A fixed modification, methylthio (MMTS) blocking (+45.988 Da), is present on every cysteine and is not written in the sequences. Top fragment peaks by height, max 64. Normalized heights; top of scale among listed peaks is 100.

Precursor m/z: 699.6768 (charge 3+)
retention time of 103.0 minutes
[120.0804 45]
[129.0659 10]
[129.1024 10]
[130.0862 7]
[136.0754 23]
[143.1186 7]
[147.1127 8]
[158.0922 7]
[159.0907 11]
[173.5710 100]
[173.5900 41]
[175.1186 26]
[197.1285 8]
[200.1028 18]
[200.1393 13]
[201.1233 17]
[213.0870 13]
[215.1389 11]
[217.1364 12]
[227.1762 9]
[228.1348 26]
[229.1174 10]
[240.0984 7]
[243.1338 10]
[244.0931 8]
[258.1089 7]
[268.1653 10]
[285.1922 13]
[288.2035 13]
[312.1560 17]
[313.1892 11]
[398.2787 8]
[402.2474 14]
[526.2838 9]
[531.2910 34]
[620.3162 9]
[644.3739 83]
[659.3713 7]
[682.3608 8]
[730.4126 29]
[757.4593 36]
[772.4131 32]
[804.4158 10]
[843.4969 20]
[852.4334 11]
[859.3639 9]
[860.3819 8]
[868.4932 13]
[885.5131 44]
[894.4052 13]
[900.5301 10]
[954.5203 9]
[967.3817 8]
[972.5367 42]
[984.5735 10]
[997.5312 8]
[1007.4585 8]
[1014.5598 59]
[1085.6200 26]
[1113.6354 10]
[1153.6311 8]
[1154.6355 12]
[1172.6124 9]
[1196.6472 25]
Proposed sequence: INSCFSANTVEQIIENLR
Assignment confidence: 99%
Error: +2.6 ppm | Share of listed intensity explained: 37% | Backbone bonds with an ion: 10 of 17 | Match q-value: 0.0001 | Protein match: 3-hydroxyisobutyryl-CoA hydrolase, mitochondrial (Hibch, Q8QZS1) | Species: Mus musculus | Precursor neutral mass: 2096.009 Da
What each peak is: {"120.0804": "Imm-F", "158.0922": "y1-NH3", "175.1186": "y1", "200.1393": "a2", "228.1348": "b2", "288.2035": "y2", "402.2474": "y3", "531.2910": "y4", "644.3739": "y5", "757.4593": "y6", "868.4932": "y7-NH3", "885.5131": "y7", "997.5312": "y8-NH3", "1014.5598": "y8", "1113.6354": "y9"}

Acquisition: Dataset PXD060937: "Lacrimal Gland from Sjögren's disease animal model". The sample analysed here came from Mus musculus. The study compares the lacrimal gland proteome of a mouse model of Sjögren's disease and aqueous-deficient dry eye with wild-type control mice. Lacrimal glands from 38-week-old male NOD-derived NOR/LtJ mice and age- and sex-matched BALB/c controls were analysed by label-free quantitative proteomics. Conditions of this sample: material: lacrimal gland; strain: NOR/LtJ (NOD-derived); health: Sjögren's disease model (dry eye); time: 38 weeks of age; extract: urea lysate, S-Trap tryptic digest. For digestion, trypsin was used. Measured on Orbitrap Fusion ETD (HCD).